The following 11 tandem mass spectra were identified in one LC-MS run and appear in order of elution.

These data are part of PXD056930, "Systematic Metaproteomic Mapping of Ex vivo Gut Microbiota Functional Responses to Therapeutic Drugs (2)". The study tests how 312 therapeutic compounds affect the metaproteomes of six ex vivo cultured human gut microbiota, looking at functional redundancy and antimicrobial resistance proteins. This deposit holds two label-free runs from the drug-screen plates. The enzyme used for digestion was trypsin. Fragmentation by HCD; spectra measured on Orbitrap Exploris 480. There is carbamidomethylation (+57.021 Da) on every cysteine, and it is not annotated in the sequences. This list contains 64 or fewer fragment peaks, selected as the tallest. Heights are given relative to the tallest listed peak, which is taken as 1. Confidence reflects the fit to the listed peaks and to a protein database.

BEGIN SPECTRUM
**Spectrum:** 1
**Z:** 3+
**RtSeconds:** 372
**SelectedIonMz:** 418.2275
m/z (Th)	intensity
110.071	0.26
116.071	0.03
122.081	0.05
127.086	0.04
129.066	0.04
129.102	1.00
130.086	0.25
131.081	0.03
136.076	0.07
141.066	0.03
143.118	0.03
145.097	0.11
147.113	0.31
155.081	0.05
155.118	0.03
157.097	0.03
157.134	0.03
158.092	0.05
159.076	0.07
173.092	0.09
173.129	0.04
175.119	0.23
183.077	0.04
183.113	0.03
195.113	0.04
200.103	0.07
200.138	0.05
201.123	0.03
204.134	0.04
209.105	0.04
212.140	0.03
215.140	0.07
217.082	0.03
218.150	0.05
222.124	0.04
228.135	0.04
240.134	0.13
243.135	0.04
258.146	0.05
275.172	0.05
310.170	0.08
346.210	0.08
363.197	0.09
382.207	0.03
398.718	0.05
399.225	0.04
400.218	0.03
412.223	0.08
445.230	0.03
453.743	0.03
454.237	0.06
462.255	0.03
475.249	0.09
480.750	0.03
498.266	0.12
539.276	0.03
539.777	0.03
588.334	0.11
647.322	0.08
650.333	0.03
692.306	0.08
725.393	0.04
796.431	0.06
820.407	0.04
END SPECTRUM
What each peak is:
| m/z | ion |
|---|---|
| 147.113 | y1 |
| 218.150 | y2 |
| 275.172 | y3 |
| 346.210 | y4 |
| 475.249 | y5 |
| 588.334 | y6 |
| 725.393 | y7 |
| 363.197 | y7++ |
| 796.431 | y8 |
| 398.718 | y8++ |
| 498.266 | y10++ |
| 258.146 | b2 |
| 454.237 | b8++ |
| 129.102 | y1-H2O |
| 130.086 | y1-NH3 |
| 200.138 | y2-H2O |
| 201.123 | y2-NH3 |
| 453.743 | y9-H2O++ |
| 240.134 | b2-H2O |
| 647.322 | b6-H2O |
| 445.230 | b8-H2O++ |
| 480.750 | b9-H2O++ |
| 412.223 | parent-H2O+++ |
| 129.066 | internal AG |
| 200.103 | internal AQ |
| 209.105 | internal AH |
| 215.140 | internal IE-CO |
| 243.135 | internal IE |
| 110.071 | immonium H |
Best candidate: EKAQAHIEAGAK
Assignment confidence: confident
Next best: none
Calculated mass: 1251.6571 Da
Observed mass: 1251.661 Da

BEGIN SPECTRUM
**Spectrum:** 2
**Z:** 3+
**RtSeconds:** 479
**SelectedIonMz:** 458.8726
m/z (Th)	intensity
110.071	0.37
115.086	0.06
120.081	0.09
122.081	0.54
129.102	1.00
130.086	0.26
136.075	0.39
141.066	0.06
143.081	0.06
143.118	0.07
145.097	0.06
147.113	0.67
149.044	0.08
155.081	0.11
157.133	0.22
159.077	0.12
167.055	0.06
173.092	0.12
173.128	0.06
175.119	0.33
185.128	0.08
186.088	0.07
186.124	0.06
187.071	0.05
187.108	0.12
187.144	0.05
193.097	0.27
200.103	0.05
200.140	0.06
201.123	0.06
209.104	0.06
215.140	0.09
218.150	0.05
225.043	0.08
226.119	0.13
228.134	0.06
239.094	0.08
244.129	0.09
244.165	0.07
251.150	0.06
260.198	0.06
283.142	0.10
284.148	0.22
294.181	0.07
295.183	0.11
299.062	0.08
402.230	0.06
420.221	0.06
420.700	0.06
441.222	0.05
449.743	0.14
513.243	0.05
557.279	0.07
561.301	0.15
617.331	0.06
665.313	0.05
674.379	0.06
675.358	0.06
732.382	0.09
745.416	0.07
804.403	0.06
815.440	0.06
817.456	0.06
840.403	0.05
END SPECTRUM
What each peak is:
| m/z | ion |
|---|---|
| 175.119 | y1 |
| 420.221 | y4 |
| 557.279 | y5 |
| 840.403 | y8 |
| 420.700 | y8++ |
| 513.243 | y10++ |
| 193.097 | a2 |
| 110.071 | immonium H |
| 136.075 | immonium Y |
Best candidate: GYEGQGPEHSSAR
Assignment confidence: fairly confident
Next best: none
Calculated mass: 1373.5960 Da
Observed mass: 1373.596 Da

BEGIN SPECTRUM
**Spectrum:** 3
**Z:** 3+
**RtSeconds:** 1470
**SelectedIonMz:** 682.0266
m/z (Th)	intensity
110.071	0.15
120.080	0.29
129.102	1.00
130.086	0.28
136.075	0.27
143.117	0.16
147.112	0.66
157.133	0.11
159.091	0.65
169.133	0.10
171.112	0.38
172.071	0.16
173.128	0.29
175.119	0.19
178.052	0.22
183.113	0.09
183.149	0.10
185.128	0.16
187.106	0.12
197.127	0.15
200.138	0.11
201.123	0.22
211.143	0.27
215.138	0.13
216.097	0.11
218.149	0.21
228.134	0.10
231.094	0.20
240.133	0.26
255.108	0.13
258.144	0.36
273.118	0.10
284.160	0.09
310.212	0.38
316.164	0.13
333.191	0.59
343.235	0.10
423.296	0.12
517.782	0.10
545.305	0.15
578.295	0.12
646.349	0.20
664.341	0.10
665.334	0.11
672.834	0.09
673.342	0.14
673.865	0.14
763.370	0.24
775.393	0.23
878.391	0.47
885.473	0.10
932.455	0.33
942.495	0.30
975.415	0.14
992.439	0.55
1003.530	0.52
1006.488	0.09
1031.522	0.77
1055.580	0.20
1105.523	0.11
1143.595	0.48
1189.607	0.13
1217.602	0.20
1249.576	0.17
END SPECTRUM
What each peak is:
| m/z | ion |
|---|---|
| 175.119 | y1 |
| 545.305 | y5 |
| 646.349 | y6 |
| 775.393 | y7 |
| 1143.595 | y11 |
| 172.071 | b2 |
| 273.118 | b3 |
| 255.108 | b3-H2O |
Best candidate: GNTATNTLKPATVETGAEIR
Assignment confidence: fairly confident
Next best: none
Calculated mass: 2043.0596 Da
Observed mass: 2043.058 Da

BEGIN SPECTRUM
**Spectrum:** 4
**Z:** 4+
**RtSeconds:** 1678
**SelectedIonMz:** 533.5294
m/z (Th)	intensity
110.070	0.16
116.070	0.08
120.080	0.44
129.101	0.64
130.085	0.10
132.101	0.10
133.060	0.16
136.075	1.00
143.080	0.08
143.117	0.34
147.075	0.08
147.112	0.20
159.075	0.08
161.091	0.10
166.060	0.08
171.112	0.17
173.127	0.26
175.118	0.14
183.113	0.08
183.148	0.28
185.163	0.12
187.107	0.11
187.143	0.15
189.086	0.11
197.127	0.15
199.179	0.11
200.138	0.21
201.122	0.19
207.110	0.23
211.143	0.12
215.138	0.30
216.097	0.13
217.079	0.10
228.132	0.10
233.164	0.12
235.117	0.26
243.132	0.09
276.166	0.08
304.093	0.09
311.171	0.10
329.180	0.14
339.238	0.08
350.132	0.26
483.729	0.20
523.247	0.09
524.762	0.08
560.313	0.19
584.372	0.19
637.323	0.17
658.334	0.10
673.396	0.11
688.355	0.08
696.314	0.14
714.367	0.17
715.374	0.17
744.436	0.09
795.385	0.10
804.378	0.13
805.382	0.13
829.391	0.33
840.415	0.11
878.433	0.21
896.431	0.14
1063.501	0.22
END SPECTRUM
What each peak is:
| m/z | ion |
|---|---|
| 147.112 | y1 |
| 171.112 | y3++ |
| 714.367 | y6 |
| 215.138 | b2 |
| 329.180 | b3 |
| 658.334 | b6 |
| 129.101 | y1-H2O |
| 130.085 | y1-NH3 |
| 523.247 | y9-NH3++ |
| 197.127 | b2-H2O |
| 311.171 | b3-H2O |
| 187.143 | a2 |
| 110.070 | immonium H |
Best candidate: ITNITDVTPNPHNGCRPPK
Assignment confidence: fairly confident
Next best: none
Calculated mass: 2130.0640 Da
Observed mass: 2130.088 Da

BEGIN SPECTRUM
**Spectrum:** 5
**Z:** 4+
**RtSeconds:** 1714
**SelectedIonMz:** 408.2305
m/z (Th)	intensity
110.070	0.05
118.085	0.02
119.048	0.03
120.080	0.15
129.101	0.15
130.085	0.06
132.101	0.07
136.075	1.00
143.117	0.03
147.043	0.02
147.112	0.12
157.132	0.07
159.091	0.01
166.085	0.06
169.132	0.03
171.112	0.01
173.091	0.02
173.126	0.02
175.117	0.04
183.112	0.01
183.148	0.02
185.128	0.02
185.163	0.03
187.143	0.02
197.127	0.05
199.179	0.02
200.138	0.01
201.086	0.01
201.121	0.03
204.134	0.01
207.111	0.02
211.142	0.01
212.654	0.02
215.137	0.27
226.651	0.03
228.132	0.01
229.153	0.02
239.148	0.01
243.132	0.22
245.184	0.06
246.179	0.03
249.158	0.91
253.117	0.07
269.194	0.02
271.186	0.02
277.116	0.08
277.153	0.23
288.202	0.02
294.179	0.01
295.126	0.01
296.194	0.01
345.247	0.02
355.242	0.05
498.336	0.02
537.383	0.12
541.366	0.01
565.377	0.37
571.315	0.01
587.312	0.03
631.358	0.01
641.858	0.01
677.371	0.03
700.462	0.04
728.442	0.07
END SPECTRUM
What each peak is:
| m/z | ion |
|---|---|
| 147.112 | y1 |
| 246.179 | y2 |
| 345.247 | y3 |
| 173.126 | y3++ |
| 541.366 | y5 |
| 271.186 | y5++ |
| 641.858 | y11++ |
| 677.371 | y12++ |
| 277.153 | b2 |
| 129.101 | y1-H2O |
| 130.085 | y1-NH3 |
| 229.153 | y2-NH3 |
| 249.158 | a2 |
| 157.132 | internal LA-CO |
| 169.132 | internal PV-CO |
| 173.091 | internal AE-CO |
| 185.128 | internal LA |
| 197.127 | internal PV |
| 200.138 | internal KA |
| 201.086 | internal AE |
| 296.194 | internal PVV |
| 110.070 | immonium H |
| 120.080 | immonium F |
| 136.075 | immonium Y |
Best candidate: YLAEEHFKAPVVVK
Assignment confidence: fairly confident
Next best: none
Calculated mass: 1628.8926 Da
Observed mass: 1628.893 Da

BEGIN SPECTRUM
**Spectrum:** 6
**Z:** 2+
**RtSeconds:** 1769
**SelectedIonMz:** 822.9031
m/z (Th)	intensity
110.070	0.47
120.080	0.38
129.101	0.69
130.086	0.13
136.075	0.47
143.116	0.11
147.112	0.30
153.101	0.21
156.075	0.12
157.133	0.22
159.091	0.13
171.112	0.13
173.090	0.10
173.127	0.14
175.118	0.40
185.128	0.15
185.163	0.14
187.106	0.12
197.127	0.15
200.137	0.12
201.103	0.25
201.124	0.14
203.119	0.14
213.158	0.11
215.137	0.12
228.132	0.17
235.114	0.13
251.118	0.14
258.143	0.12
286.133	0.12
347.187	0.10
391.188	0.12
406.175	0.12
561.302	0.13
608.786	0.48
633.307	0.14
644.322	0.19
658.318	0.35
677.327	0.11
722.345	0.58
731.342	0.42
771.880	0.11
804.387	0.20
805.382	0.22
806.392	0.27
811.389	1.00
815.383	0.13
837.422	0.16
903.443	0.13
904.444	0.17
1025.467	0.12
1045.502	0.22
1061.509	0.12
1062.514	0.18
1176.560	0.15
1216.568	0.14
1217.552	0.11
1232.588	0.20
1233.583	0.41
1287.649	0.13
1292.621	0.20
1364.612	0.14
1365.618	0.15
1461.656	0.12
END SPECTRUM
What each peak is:
| m/z | ion |
|---|---|
| 175.118 | y1 |
| 391.188 | y3 |
| 561.302 | y5 |
| 804.387 | y7 |
| 903.443 | y8 |
| 1061.509 | y10 |
| 1232.588 | y12 |
| 185.128 | b2 |
| 658.318 | y6-H2O |
| 157.133 | a2 |
Best candidate: ALPMGNGTVQDAVTDR
Assignment confidence: fairly confident
Next best: none
Calculated mass: 1643.7937 Da
Observed mass: 1643.792 Da

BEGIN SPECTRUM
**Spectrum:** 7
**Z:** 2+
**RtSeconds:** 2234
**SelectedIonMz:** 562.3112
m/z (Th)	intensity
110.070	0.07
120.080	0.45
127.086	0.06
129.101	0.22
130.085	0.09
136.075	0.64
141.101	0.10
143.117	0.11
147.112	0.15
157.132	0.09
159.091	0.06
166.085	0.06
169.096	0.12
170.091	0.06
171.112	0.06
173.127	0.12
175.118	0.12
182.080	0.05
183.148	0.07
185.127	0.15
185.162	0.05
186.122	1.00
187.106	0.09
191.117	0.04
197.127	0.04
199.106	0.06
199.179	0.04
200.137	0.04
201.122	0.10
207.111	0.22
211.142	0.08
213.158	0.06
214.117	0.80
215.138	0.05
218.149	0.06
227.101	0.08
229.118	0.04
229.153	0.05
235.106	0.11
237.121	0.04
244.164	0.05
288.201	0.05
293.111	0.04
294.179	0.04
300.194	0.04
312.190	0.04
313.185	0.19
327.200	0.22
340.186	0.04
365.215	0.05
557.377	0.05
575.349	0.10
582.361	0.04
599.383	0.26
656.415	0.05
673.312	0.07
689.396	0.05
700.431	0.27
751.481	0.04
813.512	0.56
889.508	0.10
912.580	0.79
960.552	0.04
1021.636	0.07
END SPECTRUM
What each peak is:
| m/z | ion |
|---|---|
| 147.112 | y1 |
| 218.149 | y2 |
| 365.215 | y3 |
| 575.349 | y5 |
| 689.396 | y6 |
| 889.508 | y8 |
| 960.552 | y9 |
| 235.106 | b2 |
| 129.101 | y1-H2O |
| 130.085 | y1-NH3 |
| 200.137 | y2-H2O |
| 201.122 | y2-NH3 |
| 207.111 | a2 |
| 120.080 | immonium F |
| 136.075 | immonium Y |
Best candidate: YASLNPLFAK
Assignment confidence: confident
Next best: none
Calculated mass: 1122.6073 Da
Observed mass: 1122.608 Da

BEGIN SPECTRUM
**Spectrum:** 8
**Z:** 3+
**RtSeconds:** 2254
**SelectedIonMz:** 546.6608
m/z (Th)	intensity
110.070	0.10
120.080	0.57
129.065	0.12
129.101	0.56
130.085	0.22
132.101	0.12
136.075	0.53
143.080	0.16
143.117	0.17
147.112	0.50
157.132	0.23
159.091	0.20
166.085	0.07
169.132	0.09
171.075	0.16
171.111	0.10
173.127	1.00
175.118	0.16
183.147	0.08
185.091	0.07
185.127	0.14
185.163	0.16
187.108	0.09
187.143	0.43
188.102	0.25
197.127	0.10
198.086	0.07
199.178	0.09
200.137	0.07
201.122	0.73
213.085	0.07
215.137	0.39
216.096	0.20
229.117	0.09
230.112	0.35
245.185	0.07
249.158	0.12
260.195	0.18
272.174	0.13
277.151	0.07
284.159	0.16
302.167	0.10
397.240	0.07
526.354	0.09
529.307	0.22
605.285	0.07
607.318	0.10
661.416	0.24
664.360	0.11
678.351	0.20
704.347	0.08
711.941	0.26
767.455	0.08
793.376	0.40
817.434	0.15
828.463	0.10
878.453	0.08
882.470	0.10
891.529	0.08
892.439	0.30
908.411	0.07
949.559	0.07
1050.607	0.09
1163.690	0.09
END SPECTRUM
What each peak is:
| m/z | ion |
|---|---|
| 147.112 | y1 |
| 260.195 | y2 |
| 187.143 | y3++ |
| 526.354 | y9++ |
| 661.416 | y12++ |
| 711.941 | y13++ |
| 216.096 | b2 |
| 129.101 | y1-H2O |
| 130.085 | y1-NH3 |
| 198.086 | b2-H2O |
| 188.102 | a2 |
Best candidate: NTTGNVLRPALQIIK
Assignment confidence: fairly confident
Next best: none
Calculated mass: 1636.9624 Da
Observed mass: 1636.961 Da

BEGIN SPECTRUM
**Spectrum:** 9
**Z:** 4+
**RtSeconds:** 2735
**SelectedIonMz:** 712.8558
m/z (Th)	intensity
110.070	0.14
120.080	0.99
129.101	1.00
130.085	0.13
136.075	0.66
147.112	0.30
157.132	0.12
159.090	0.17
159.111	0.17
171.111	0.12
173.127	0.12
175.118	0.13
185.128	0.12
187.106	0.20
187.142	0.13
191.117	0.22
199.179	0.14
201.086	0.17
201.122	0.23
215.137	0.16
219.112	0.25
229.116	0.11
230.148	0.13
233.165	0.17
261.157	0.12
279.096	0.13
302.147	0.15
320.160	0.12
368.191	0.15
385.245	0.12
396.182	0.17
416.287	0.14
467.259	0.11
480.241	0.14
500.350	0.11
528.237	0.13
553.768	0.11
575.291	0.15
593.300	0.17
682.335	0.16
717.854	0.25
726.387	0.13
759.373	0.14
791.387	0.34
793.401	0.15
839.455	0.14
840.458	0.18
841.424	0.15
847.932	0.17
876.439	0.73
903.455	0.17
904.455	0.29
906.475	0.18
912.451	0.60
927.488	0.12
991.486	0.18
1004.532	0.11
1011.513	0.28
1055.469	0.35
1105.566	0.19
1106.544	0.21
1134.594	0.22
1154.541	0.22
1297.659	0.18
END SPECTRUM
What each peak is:
| m/z | ion |
|---|---|
| 147.112 | y1 |
| 480.241 | y4 |
| 876.439 | y8 |
| 1004.532 | y9 |
| 682.335 | y12++ |
| 717.854 | y13++ |
| 791.387 | y14++ |
| 847.932 | y15++ |
| 229.116 | b2 |
| 593.300 | b5 |
| 1055.469 | b9 |
| 528.237 | b9++ |
| 1154.541 | b10 |
| 129.101 | y1-H2O |
| 130.085 | y1-NH3 |
| 575.291 | b5-H2O |
| 759.373 | b7-H2O |
| 201.122 | a2 |
| 171.111 | internal GL |
| 191.117 | internal FA-CO |
| 201.086 | internal AE |
| 219.112 | internal FA |
| 230.148 | internal TK |
| 233.165 | internal LF-CO |
| 261.157 | internal LF |
| 279.096 | internal YD |
| 110.070 | immonium H |
| 120.080 | immonium F |
| 136.075 | immonium Y |
Best candidate: EVLHNPSYDVLFAEETKPGLEGFEK
Assignment confidence: fairly confident
Next best: none
Calculated mass: 2847.3967 Da
Observed mass: 2847.394 Da

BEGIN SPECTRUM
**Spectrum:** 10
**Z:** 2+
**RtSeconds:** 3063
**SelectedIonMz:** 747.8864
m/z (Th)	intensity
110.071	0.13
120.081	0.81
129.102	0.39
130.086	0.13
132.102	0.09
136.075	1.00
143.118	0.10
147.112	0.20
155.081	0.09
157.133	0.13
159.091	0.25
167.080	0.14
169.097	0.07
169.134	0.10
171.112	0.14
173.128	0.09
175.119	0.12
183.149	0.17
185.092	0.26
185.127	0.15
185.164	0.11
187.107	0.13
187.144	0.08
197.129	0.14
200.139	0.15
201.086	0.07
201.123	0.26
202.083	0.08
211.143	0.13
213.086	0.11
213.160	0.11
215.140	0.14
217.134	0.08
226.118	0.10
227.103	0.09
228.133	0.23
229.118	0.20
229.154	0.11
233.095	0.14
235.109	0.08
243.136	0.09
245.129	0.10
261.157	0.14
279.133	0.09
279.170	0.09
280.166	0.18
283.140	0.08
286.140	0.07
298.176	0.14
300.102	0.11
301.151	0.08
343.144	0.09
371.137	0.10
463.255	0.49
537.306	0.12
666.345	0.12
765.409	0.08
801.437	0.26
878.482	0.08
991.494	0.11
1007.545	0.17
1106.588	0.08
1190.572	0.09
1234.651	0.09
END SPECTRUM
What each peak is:
| m/z | ion |
|---|---|
| 147.112 | y1 |
| 261.157 | y2 |
| 537.306 | y4 |
| 666.345 | y5 |
| 765.409 | y6 |
| 878.482 | y7 |
| 1007.545 | y8 |
| 1106.588 | y9 |
| 1234.651 | y11 |
| 129.102 | y1-H2O |
| 130.086 | y1-NH3 |
| 300.102 | b3-H2O |
| 371.137 | b4-H2O |
| 233.095 | a2 |
| 228.133 | internal GAV |
| 136.075 | immonium Y |
Best candidate: EMGAVELVEYLNK
Assignment confidence: fairly confident
Next best: none
Calculated mass: 1493.7436 Da
Observed mass: 1493.758 Da

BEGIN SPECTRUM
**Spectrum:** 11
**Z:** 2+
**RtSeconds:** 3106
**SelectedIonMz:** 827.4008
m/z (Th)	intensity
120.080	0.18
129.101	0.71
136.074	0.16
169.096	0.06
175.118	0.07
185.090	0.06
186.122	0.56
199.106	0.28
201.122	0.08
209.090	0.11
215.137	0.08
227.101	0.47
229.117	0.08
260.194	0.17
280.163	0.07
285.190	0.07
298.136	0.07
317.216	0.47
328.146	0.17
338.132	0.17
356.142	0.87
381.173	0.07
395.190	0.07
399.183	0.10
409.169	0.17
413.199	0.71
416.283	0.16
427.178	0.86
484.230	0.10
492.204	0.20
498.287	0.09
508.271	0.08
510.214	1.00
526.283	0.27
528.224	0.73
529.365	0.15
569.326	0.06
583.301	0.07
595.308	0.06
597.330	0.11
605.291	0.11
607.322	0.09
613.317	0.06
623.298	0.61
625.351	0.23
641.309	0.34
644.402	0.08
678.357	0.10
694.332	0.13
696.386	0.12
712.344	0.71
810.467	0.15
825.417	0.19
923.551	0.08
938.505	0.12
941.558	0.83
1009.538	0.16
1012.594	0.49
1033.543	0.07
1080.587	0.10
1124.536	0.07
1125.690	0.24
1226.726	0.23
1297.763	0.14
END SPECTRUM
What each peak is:
| m/z | ion |
|---|---|
| 175.118 | y1 |
| 607.322 | y5 |
| 678.357 | y6 |
| 825.417 | y7 |
| 938.505 | y8 |
| 1009.538 | y9 |
| 1080.587 | y10 |
| 120.080 | immonium F |
Best candidate: GGTGGDEAAIFAGDLFR
Assignment confidence: fairly confident
Next best: none
Calculated mass: 1652.7794 Da
Observed mass: 1652.787 Da